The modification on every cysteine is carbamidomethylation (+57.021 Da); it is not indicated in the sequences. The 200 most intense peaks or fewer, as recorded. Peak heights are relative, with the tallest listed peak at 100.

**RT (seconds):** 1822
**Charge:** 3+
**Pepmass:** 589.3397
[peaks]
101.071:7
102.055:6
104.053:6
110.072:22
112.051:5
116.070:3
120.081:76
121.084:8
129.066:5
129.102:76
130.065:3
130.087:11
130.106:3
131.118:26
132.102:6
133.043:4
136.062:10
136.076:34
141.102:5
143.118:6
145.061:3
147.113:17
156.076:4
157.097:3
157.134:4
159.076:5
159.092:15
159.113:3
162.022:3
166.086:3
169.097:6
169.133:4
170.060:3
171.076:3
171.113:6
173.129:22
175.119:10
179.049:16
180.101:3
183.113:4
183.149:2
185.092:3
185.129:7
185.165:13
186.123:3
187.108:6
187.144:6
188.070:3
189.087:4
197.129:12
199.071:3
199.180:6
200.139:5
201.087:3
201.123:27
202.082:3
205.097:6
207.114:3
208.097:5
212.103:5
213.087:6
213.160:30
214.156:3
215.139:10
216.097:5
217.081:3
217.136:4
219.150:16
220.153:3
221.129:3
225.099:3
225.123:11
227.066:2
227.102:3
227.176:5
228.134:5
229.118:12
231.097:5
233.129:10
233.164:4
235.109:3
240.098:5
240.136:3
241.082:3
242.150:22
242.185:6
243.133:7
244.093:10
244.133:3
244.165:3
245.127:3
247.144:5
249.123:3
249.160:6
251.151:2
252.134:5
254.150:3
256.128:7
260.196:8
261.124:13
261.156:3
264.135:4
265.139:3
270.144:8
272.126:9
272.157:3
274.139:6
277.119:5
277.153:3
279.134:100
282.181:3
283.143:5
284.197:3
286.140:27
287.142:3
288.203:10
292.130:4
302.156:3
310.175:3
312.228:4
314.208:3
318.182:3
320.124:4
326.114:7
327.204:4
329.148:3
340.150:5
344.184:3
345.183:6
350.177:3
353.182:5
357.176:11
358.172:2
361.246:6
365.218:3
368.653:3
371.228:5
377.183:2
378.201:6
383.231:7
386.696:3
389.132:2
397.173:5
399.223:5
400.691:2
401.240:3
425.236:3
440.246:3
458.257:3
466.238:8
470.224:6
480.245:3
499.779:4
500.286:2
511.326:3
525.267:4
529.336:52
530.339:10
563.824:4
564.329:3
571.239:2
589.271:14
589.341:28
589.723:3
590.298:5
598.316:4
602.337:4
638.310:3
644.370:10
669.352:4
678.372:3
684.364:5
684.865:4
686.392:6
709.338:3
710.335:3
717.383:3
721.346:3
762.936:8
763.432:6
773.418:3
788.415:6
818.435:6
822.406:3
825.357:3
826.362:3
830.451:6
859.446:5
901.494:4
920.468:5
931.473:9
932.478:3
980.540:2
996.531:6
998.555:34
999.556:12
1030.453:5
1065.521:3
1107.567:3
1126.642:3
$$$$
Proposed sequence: LQDLGLKPASVDPATIK, 99%
Precursor error: -0.7 ppm; Intensity explained: 25%; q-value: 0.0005; Measured neutral mass: 1764.997 Da; Residues the ladder does not order: L1-Q2, L4-L6, S10-V11, P13-A14
Matched peaks: 129.102: y(1)-H2O; 529.336: y(5); 998.555: y(10); 589.341: parent^3; 242.150: b(2); 147.113: y(1); 999.556: y(10) isotope; 357.176: b(3); 225.123: b(2)-NH3; 130.087: y(1)-NH3; 644.370: y(6); 530.339: y(5) isotope; 260.196: y(2); 762.936: y(15)^2; 101.071: imm Q; 830.451: y(8); 361.246: y(3); 242.185: y(2)-H2O; 763.432: y(15)^2 isotope; 340.150: b(3)-NH3; 499.779: y(10)^2; 563.824: y(11)^2; 901.494: y(9); 511.326: y(5)-H2O; 130.106: y(1)-H2O isotope; 1126.642: y(11); 214.156: a(2); 564.329: y(11)^2 isotope; 980.540: y(10)-H2O

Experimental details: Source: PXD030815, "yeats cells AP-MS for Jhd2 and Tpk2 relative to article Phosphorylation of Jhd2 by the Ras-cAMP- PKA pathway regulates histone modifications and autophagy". Sample source (organism): Saccharomyces cerevisiae. Sample details: material: affinity-purified protein complexes from cell lysate; medium: YPD rich medium; time: grown to OD600 1.0; extract: anti-FLAG or IgG bead affinity purification, on-bead trypsin digest. Enzyme used for proteolysis: trypsin. Fragmentation by HCD; spectra measured on Q Exactive HF.